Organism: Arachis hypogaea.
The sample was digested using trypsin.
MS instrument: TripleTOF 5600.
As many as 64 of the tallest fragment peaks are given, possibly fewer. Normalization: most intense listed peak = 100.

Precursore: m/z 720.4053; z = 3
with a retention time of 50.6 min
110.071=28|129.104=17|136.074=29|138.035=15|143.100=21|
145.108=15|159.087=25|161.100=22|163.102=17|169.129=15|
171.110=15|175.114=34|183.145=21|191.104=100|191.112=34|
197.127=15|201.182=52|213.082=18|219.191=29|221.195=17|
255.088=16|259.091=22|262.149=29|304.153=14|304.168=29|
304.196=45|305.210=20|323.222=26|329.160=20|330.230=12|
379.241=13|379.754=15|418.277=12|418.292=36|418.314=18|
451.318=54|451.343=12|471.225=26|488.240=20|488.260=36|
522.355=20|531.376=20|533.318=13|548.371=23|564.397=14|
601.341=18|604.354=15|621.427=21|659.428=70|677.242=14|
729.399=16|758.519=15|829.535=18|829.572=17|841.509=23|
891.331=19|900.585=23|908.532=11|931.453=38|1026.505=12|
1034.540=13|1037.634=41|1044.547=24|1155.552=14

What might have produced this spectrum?
1) [+304.2054]-LIQVAASQLSDQLPESR [very strong]

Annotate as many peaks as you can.
659.428: b(3)
931.453: y(8)
418.292: b(1)
262.149: y(2)
471.225: y(4)-NH3
1044.547: y(9)
900.585: b(6)
488.240: y(4)
305.210: tag ion
531.376: b(2)
829.535: b(5)
601.341: y(5)
729.399: y(6)
758.519: b(4)
1155.552: y(10)-NH3
1026.505: y(9)-H2O

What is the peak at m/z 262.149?
The annotation at m/z 262.149 is y(2), which stands for the last 2 residues (SR), charge 1+.